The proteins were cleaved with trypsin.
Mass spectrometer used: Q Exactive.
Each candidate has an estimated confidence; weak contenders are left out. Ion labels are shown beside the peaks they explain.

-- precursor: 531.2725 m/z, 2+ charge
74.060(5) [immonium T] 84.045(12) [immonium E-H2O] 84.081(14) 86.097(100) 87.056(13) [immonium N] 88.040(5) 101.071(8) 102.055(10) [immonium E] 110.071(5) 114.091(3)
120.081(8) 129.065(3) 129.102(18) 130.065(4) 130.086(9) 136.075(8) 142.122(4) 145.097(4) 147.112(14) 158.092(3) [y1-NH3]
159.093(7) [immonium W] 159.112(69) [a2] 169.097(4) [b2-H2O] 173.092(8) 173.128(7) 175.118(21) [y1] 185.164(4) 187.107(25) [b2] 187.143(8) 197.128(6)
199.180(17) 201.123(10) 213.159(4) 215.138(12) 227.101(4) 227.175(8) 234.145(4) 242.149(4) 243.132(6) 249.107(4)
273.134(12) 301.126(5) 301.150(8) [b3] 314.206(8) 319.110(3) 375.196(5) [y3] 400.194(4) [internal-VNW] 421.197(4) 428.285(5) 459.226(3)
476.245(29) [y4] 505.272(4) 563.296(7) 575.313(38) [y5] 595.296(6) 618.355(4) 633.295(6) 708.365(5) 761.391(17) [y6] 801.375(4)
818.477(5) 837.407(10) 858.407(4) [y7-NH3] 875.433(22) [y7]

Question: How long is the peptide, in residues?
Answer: Peptide length = 9 residues.

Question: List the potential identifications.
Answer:
  SVNWVTAER, probability 0.99